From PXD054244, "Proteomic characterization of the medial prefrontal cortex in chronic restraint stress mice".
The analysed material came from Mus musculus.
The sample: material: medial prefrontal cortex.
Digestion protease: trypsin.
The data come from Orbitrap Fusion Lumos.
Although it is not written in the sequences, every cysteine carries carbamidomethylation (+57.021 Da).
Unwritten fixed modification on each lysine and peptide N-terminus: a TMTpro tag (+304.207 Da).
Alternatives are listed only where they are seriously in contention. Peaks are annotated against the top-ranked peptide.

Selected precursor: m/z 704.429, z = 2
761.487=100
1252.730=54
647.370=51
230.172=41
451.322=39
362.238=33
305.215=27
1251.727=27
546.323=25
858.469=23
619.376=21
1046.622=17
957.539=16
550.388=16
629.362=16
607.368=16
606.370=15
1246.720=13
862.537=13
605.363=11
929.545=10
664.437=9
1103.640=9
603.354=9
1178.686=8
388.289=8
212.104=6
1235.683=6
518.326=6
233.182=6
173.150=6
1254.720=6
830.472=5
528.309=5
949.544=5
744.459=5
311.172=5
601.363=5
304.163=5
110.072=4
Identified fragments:
451.322	y1
550.388	y2
664.437	y3
761.487	y4
862.537	y5
1046.622	y7
362.238	b1
546.323	b3
647.370	b4
858.469	b6
957.539	b7
744.459	y4-NH3
528.309	b3-H2O
629.362	b4-H2O
518.326	a3
619.376	a4
830.472	a6
929.545	a7
212.104	internal PN
311.172	internal PNV
305.215	cleaved tag
Suggested sequence: GPSTPNVK
Assignment confidence: confident
PTMs: only the fixed ones
Formula: C50[13C]14H108N12[15N]4O18
Calculated mass: 1406.8379 Da
Explained intensity: 64%
Bond coverage: 6 of 7
Residues the ladder does not order: P2-S3